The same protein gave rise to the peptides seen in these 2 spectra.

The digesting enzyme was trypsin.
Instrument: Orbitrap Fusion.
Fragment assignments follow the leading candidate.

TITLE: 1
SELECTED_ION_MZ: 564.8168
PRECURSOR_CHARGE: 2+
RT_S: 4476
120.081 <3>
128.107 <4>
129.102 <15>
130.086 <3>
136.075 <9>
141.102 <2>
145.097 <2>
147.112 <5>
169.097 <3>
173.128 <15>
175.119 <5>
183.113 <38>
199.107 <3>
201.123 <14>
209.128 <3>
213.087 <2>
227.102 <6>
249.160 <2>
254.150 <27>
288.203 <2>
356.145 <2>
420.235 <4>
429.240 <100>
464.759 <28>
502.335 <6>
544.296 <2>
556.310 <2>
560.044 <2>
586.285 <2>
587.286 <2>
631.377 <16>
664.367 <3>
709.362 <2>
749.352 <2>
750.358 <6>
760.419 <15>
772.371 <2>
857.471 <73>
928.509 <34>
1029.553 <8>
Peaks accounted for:
m/z 175.119: y1 +R
m/z 288.203: y2 +L
m/z 502.335: y4 +TI
m/z 631.377: y5 +E
m/z 760.419: y6 +E
m/z 857.471: y7 +P
m/z 429.240: y7++
m/z 928.509: y8 +A
m/z 464.759: y8++
m/z 1029.553: y9 +T
m/z 201.123: b2 +VT
m/z 420.235: y7-H2O++
m/z 183.113: b2-H2O
m/z 254.150: b3-H2O
m/z 173.128: a2
m/z 141.102: internal-AP-CO
m/z 169.097: internal-AP
m/z 199.107: internal-PE-CO
m/z 227.102: internal-PE
m/z 356.145: internal-PEE
Rank 1: VTAPEETILR
Assignment confidence: 99%

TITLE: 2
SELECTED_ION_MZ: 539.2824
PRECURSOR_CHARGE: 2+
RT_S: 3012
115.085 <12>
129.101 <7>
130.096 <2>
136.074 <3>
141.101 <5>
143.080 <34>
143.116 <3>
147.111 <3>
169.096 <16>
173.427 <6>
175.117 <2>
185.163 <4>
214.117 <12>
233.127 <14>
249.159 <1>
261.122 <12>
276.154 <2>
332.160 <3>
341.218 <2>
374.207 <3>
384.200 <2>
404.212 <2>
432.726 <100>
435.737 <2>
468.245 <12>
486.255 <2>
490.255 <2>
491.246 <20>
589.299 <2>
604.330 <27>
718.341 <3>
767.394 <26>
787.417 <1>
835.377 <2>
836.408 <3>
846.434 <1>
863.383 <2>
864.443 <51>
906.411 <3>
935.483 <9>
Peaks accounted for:
m/z 147.111: y1 +K
m/z 276.154: y2 +E
m/z 404.212: y3 +Q
m/z 491.246: y4 +S
m/z 604.330: y5 +I
m/z 767.394: y6 +Y
m/z 384.200: y6++
m/z 864.443: y7 +P
m/z 432.726: y7++
m/z 935.483: y8 +A
m/z 468.245: y8++
m/z 143.080: b2 +AA
m/z 214.117: b3 +A
m/z 129.101: y1-H2O
m/z 846.434: y7-H2O
m/z 115.085: a2
m/z 141.101: internal-AP-CO
m/z 169.096: internal-AP
m/z 233.127: internal-PY-CO
m/z 261.122: internal-PY
m/z 332.160: internal-APY
m/z 374.207: internal-PYI
m/z 589.299: internal-PYISQ
m/z 718.341: internal-PYISQE
m/z 136.074: imm Y
Rank 1: AAAPYISQEK
Assignment confidence: 99%

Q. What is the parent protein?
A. Tex-like protein N-terminal domain protein (CLOSTASPAR_00923, C0CVC0, [Clostridium] asparagiforme).

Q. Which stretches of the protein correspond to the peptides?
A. AAAPYISQEK (139-148), VTAPEETILR (235-244).

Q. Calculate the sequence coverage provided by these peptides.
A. Together they cover 20 out of 715 residues (3%).